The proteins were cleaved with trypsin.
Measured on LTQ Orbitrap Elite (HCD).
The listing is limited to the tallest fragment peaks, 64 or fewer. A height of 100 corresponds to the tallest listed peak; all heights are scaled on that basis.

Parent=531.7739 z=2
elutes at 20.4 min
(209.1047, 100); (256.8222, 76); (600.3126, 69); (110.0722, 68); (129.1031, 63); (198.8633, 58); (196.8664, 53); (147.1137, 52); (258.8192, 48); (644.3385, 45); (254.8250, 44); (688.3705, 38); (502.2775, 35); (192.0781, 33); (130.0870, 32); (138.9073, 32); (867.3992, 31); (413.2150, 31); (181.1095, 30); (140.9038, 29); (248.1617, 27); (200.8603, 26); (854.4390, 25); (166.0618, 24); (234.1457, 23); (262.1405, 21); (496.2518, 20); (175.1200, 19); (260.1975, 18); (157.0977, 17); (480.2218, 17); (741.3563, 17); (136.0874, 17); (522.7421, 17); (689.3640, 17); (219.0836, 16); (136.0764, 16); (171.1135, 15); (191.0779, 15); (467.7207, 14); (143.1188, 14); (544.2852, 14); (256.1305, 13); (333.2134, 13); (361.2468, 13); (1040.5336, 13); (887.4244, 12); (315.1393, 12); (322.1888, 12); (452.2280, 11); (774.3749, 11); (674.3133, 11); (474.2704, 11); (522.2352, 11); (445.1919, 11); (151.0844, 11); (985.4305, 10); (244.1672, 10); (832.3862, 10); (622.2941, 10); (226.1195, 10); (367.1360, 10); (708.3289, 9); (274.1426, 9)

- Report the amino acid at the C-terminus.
  Lysine [K].

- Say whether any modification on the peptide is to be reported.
  The answer is no.

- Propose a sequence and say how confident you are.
  AHIDNHLDK (0.99)

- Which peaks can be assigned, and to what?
  110.0722 = imm. H, 129.1031 = y1-H2O, 130.0870 = y1-NH3, 147.1137 = y1, 181.1095 = a2, 209.1047 = b2, 262.1405 = y2, 322.1888 = b3, 367.1360 = int(DNH), 480.2218 = int(HIDN), 496.2518 = y8(2+), 741.3563 = y6, 854.4390 = y7

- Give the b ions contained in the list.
  b2 and b3.